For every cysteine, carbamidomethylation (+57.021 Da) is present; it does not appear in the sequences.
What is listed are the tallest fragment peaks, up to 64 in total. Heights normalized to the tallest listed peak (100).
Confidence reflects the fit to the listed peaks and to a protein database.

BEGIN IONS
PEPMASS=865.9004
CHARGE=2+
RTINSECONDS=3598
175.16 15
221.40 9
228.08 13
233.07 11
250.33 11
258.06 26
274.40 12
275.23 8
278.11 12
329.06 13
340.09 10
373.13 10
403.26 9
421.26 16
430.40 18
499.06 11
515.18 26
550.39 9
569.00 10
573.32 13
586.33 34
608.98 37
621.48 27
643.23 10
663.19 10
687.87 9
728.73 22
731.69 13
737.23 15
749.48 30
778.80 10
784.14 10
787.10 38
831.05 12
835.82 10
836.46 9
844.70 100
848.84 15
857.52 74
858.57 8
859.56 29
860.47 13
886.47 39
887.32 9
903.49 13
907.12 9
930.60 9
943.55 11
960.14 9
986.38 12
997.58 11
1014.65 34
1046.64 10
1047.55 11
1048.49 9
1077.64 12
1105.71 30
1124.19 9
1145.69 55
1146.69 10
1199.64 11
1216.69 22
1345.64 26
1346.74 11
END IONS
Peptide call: [+43.0058]-DVQEAMQHQAEFVR
Confidence in the match: moderate, 80%
Precursor neutral mass: 1729.786 Da
Fragment matches:
  175.16 y1
  258.06 b2
  274.40 y2
  403.26 y3-H2O
  421.26 y3
  515.18 b4
  550.39 y4
  573.32 y9^2
  586.33 b5
  608.98 y10^2
  621.48 y5
  749.48 y6
  787.10 y13^2
  886.47 y7
  887.32 y7 isotope
  997.58 y8-NH3
  1014.65 y8
  1145.69 y9
  1146.69 y9 isotope
  1199.64 y10-NH3
  1216.69 y10
  1345.64 y11
  1346.74 y11 isotope

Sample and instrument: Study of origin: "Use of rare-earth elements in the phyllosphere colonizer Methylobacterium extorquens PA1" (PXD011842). The sample derives from Methylorubrum extorquens PA1. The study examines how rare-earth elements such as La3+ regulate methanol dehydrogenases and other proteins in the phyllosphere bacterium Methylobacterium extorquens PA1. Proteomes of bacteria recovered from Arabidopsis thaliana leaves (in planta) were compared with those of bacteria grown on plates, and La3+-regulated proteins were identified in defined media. Digested with trypsin. The measurements used Orbitrap Fusion as the mass spectrometer and HCD for fragmentation. Fragments were measured at unit resolution, so match them within 0.5 m/z.